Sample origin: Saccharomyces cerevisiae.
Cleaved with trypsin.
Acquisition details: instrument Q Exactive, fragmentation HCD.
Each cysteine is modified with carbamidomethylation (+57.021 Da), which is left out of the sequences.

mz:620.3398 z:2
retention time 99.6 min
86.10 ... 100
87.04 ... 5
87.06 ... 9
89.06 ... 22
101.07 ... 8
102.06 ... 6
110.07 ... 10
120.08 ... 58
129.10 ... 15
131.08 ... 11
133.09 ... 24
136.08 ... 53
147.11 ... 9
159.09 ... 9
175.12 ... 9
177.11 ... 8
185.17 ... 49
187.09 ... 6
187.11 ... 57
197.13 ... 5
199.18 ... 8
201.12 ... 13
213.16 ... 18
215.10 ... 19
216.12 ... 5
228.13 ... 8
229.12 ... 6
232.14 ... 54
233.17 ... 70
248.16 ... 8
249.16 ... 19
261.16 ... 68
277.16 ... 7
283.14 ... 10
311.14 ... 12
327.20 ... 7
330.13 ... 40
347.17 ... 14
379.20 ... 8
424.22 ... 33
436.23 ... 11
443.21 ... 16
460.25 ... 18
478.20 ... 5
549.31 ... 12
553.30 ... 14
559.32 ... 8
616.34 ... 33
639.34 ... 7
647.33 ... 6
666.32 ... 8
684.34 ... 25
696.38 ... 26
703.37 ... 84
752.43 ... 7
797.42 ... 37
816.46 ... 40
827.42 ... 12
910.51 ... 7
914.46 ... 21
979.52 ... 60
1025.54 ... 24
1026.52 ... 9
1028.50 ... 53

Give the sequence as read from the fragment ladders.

The precursor's neutral mass is 1238.665 Da, given m/z 620.3398 and charge 2+.

y ladder as read from the C-terminus, with water plus a proton (19.018) as the base:
y1 175.12: +156.10 = R
y2 232.14: +57.02 = G
y3 347.17: +115.03 = a mass that would fit D
y4 460.25: +113.08 = L/I
y5 559.32: +99.07 = V
y6 616.34: +57.02 = G
y7 703.37: +87.03 = S
y8 816.46: +113.09 = L/I
y9 979.52: +163.06 = Y
The last y ion falls 260.15 short of MH+, which corresponds to tentatively F + L/I, order unknown

b fragments, read from the N-terminus, starting with one proton (1.007):
b2 261.16: +260.15 = tentatively F + L/I, order unknown
b3 424.22: +163.06 = Y

Combined: (260.15 Da)YLSGVL(115.03 Da)GR. These steps give only the mass of each gap. Mass does not tell L from I, so L stands for either.

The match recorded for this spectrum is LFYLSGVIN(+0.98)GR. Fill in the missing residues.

LF weighs 260.152, for the gap of 260.15.
N(+0.98) weighs 115.027, for the gap of 115.03.
Its calculated mass is 1238.666 Da, and the precursor gives 1238.665.

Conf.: 99%
Assigned peaks: {"imm. L/I": 86.10, "imm. F": 120.08, "imm. Y": 136.08, "y1+": 175.12, "internal VI-CO": 185.17, "internal LS": 201.12, "internal VI": 213.16, "internal IN(+0.98)": 229.12, "y2+": 232.14, "a2+": 233.17, "internal YL-CO": 249.16, "b2+": 261.16, "internal YL": 277.16, "internal FY-CO": 283.14, "internal FY": 311.14, "y3+": 347.17, "b3+": 424.22, "y4+": 460.25, "y5+": 559.32, "y6+": 616.34, "y7+": 703.37, "y8+": 816.46, "y9+": 979.52}